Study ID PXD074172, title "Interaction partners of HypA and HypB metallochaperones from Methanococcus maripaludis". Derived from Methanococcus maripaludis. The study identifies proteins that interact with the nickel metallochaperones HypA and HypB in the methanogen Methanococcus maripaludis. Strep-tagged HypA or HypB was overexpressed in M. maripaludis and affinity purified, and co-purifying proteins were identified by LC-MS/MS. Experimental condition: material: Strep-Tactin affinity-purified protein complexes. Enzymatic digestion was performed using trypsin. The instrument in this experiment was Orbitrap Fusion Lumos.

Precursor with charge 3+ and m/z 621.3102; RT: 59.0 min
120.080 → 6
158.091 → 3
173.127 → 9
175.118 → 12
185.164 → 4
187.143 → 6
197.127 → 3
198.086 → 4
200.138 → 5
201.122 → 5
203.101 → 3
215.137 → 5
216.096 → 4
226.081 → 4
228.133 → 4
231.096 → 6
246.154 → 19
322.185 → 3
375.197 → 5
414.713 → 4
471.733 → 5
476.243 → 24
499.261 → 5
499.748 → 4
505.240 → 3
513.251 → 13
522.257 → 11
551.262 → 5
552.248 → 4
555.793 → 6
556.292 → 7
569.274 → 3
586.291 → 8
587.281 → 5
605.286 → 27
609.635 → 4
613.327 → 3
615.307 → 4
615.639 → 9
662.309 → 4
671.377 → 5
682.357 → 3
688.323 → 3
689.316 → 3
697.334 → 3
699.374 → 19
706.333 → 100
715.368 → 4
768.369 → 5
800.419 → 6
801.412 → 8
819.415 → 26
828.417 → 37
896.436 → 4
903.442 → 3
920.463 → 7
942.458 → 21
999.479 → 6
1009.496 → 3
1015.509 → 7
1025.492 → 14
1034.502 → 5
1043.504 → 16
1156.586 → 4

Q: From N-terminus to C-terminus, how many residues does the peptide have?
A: Its length is 16 residues.

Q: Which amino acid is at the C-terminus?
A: R (arginine).

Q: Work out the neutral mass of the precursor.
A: A neutral mass of 1860.909 Da follows from (m/z − 1.00728) × 3.

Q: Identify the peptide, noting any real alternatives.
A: NLRDSLENTLTETEAR
Confidence: 99%

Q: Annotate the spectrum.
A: 158.09 y1-NH3, 173.13 int SL-CO, 175.12 y1, 187.14 int TL-CO, 197.13 int TL-H2O, 198.09 int NT-H2O, 200.14 a2, 201.12 int SL, 203.10 int TE-CO, 215.14 int TL, 216.10 int NT, 228.13 b2, 231.10 int TE, 246.15 y2, 375.20 y3, 414.71 b7^2, 471.73 b8^2, 476.24 y4, 499.26 b4, 513.25 b9-H2O^2, 522.26 b9^2, 586.29 b5, 605.29 y5, 615.31 parent-H2O^3, 615.64 parent-NH3^3, 671.38 a6, 688.32 y6-H2O, 699.37 b6, 706.33 y6, 800.42 a7, 801.41 y7-H2O, 819.42 y7, 828.42 b7, 903.44 y8-NH3, 920.46 y8, 942.46 b8, 1015.51 a9, 1025.49 b9-H2O, 1034.50 y9, 1043.50 b9, 1156.59 b10

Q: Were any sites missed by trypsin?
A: 1, C-terminal to R3.

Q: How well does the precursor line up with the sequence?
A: The calculated m/z equals 621.3132; accordingly, the error equals -4.8 ppm.

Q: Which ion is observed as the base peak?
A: Identity of m/z 706.333: y6 - the last 6 residues (TETEAR), charge 1+.

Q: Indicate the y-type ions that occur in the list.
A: y1, y2, y3, y4, y5, y6, y7, y8 and y9.